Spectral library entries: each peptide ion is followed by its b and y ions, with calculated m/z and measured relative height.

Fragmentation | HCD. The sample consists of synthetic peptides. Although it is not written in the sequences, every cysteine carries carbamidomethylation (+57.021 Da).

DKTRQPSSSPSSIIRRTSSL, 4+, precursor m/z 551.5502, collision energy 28
```
132.10, 3.1 y1;
244.13, 5.2 b2;
251.14, 1.0 b4++;
315.17, 8.3 b5++;
363.70, 2.1 b6++;
406.24, 4.2 y11+++;
407.21, 6.2 y4;
450.73, 2.1 b8++;
494.25, 4.2 b9++;
501.28, 2.1 b4;
525.62, 10.4 y15+++;
560.33, 2.1 y10++;
608.85, 22.9 y11++;
620.34, 7.3 y17+++;
629.34, 5.2 b5;
629.80, 2.1 b12++;
652.37, 11.5 y12++;
654.02, 100.0 y18+++;
695.89, 31.2 y13++;
696.72, 2.1 y19+++;
739.40, 10.4 y14++;
787.93, 11.5 y15++
```

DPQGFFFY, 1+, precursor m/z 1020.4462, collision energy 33
```
182.08, 3.0 y1;
213.09, 8.0 b2;
329.15, 22.0 y2;
341.15, 21.0 b3;
398.17, 100.0 b4;
545.24, 84.0 b5;
692.30, 51.0 b6;
839.37, 18.0 b7;
905.42, 4.0 y7
```

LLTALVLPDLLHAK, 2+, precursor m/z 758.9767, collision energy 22
```
147.11, 3.0 y1;
218.15, 3.0 y2;
227.18, 10.0 b2;
328.22, 8.0 b3;
355.21, 5.0 y3;
399.26, 21.0 b4;
468.29, 2.0 y4;
512.34, 30.0 b5;
559.85, 2.0 y10++;
581.38, 4.0 y5;
595.37, 4.0 y11++;
611.41, 48.0 b6;
645.89, 28.0 y12++;
702.43, 2.0 y13++;
724.50, 32.0 b7;
793.46, 100.0 y7;
906.54, 62.0 y8;
1005.61, 55.0 y9;
1118.69, 16.0 y10;
1162.74, 1.0 b11;
1189.73, 6.0 y11;
1290.78, 8.0 y12;
1299.80, 2.0 b12
```

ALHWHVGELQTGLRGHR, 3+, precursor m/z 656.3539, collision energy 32
```
175.12, 33.3 y1;
185.13, 4.8 b2;
322.19, 52.4 b3;
369.20, 4.8 y3;
465.73, 4.8 b8++;
508.27, 9.5 b4;
519.30, 7.1 y9++;
586.30, 2.4 b10++;
612.33, 35.7 y11++;
645.33, 7.1 b5;
661.87, 45.2 y12++;
721.88, 11.9 b13++;
730.40, 100.0 y13++;
744.39, 4.8 b6;
823.44, 76.2 y14++;
891.97, 9.5 y15++;
896.97, 4.8 b16++
```

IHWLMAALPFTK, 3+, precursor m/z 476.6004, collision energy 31
```
147.11, 18.0 y1;
246.64, 33.0 y4++;
248.16, 27.0 y2;
251.15, 25.0 b2;
303.19, 11.0 y5++;
338.71, 5.0 y6++;
395.23, 14.0 y3;
437.23, 42.0 b3;
492.28, 100.0 y4;
550.31, 24.0 b4;
605.37, 11.0 y5;
676.40, 18.0 y6;
681.35, 18.0 b5;
747.44, 15.0 y7;
752.39, 36.0 b6;
823.43, 50.0 b7
```